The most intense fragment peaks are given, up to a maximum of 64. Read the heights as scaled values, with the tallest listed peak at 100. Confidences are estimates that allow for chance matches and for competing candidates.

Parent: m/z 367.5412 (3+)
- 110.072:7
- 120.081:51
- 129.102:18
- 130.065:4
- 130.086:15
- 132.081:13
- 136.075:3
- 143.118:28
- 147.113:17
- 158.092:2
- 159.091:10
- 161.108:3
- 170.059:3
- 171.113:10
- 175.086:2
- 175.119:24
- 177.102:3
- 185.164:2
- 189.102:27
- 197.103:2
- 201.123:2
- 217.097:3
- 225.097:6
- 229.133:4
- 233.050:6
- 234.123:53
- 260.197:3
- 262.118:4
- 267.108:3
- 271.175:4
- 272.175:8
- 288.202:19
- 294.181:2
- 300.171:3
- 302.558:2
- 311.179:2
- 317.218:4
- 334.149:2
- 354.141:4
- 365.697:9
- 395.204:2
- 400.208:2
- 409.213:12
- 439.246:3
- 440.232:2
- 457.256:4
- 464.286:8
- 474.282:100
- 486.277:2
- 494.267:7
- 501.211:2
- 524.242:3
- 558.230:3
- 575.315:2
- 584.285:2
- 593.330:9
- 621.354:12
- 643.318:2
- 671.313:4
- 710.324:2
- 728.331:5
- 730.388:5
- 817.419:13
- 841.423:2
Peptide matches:
- LGLSHEFGLK, confident, 99%
Molecular formula: C51H81N13O14
Precursor mass error: -0.7 ppm
Taxon: Tenebrio molitor
Measured neutral mass: 1099.602 Da
Residues the ladder does not order: none
Peak assignments: immonium H = 110.07 | immonium F = 120.08 | y1-H2O = 129.10 | y1-NH3 = 130.09 | a2 = 143.12 | y1 = 147.11 | b2 = 171.11 | y2 = 260.20 | y3 = 317.22 | int(SHE) = 354.14 | y6++ = 365.70 | int(GLSH) = 395.20 | y7-H2O++ = 400.21 | y7++ = 409.21 | y4 = 464.29 | y9++ = 494.27 | int(SHEF) = 501.21 | y5-H2O = 575.32 | y5 = 593.33 | y6 = 730.39 | y7 = 817.42 | b8 = 841.42

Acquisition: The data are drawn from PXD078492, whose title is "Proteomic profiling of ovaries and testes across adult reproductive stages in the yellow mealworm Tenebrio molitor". In terms of species, the sample is from Tenebrio molitor. Experimental condition: material: ovary; time: 1 days post-eclosion. The digest was prepared with trypsin. Instrument: Q Exactive HF, HCD.